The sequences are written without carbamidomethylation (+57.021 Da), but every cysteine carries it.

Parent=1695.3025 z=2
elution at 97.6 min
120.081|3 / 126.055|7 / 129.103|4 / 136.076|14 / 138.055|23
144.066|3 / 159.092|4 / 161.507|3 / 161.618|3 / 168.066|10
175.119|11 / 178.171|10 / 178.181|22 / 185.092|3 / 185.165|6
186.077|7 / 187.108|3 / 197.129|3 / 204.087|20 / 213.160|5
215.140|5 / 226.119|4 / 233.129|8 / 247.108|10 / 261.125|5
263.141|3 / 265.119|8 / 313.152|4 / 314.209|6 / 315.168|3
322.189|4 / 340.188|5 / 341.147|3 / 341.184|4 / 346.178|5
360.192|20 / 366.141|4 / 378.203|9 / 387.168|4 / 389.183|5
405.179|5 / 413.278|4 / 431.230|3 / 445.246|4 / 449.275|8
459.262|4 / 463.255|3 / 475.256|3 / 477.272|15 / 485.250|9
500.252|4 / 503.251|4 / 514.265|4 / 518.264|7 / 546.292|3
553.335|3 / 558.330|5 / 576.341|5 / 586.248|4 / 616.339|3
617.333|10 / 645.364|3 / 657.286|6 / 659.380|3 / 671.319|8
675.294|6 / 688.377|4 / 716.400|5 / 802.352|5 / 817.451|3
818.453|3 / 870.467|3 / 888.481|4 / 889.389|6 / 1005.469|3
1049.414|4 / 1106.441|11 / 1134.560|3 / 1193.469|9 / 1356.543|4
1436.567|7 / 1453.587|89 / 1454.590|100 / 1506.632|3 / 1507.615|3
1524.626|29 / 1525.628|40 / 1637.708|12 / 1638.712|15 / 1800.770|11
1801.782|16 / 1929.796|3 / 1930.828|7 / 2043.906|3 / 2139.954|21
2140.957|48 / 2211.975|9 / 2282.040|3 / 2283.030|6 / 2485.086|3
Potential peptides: {"YTIVVSATASDAAPLQ[+0.9840]YLAPYSGCSMGEYFR": "probable"}
Calculated monoisotopic mass: 3388.5632 Da; Error: +8.0 ppm; Bonds covered: 21 of 30; Residues whose order the peaks leave open: Y1-T2, S6-D11, P14-L15, G27-E28
Peak assignments:
120.081  Imm-F
136.076  Imm-Y
175.119  y1
247.108  b2-H2O
265.119  b2
314.209  TIV internal
322.189  y2
340.188  PLQ[+0.9840] internal
360.192  b3-H2O
378.203  b3
405.179  PYSG internal
413.278  TIVV internal
445.246  YLAP internal
449.275  a4
459.262  b4-H2O
477.272  b4
485.250  y3
503.251  PLQ[+0.9840]Y internal
558.330  b5-H2O
576.341  b5
616.339  PLQ[+0.9840]YL internal
645.364  b6-H2O
671.319  y5
716.400  b7-H2O
802.352  y6
817.451  b8-H2O
818.453  b8-H2O iso1
888.481  b9-H2O
889.389  y7
1049.414  y8
1106.441  y9
1193.469  y10
1356.543  y11
1436.567  y12-NH3
1453.587  y12
1454.590  y12 iso1
1506.632  y13-H2O
1507.615  y13-NH3
1524.626  y13
1525.628  y13 iso1
1637.708  y14
1638.712  y14 iso1
1800.770  y15
1801.782  y15 iso1
1929.796  y16
2139.954  y18
2140.957  y18 iso1
2282.040  y20
2283.030  y20 iso1

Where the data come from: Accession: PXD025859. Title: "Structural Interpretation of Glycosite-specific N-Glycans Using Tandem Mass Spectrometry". Experimental condition: organism: Mus musculus; material: brain; treatment: sialidase. Peptides were generated by digestion with trypsin. Precursors were fragmented using HCD; instrument: Orbitrap Fusion Lumos.